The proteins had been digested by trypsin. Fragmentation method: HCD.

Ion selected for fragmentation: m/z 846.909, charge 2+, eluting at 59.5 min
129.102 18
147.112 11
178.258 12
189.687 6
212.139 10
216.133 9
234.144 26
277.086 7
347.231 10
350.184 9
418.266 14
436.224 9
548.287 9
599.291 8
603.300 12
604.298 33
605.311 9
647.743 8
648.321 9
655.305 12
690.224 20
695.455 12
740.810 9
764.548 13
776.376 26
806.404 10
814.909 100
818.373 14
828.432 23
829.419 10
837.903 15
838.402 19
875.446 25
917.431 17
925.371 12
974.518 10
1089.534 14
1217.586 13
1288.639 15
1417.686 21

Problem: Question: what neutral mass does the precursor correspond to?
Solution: Take the m/z, subtract 1.00728, multiply what remains by 2, and you get 1691.803 Da.

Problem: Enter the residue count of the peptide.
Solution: 15 residues in total.

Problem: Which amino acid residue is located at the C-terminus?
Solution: The residue is lysine (K).

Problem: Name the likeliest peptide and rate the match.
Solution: KM[+15.9949]EAQDVVQDDALSK
Conf.: high
Lower-ranked matches: none found

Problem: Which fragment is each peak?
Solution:
147.112: y1
234.144: y2
347.231: y3
418.266: y4
648.321: y6
776.376: y7
875.446: y8
974.518: y9
1089.534: y10
1217.586: y11
1288.639: y12
1417.686: y13
818.373: b7
917.431: b8
129.102: y1-H2O
216.133: y2-H2O
212.139: b2-CH4SO
655.305: b6-CH4SO
814.909: prec-CH4SO^2+
837.903: prec-H2O^2+
838.402: prec-NH3^2+
277.086: M[+15.9949]E internal

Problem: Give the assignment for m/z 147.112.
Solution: The peak at m/z 147.112 belongs to y1, i.e. the last residue (K), charge 1+.

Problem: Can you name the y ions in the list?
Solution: y1, y2, y3, y4, y6, y7, y8, y9, y10, y11, y12 and y13.

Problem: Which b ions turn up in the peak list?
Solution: b7 and b8.

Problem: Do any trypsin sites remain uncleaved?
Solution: After K1; 1 in total.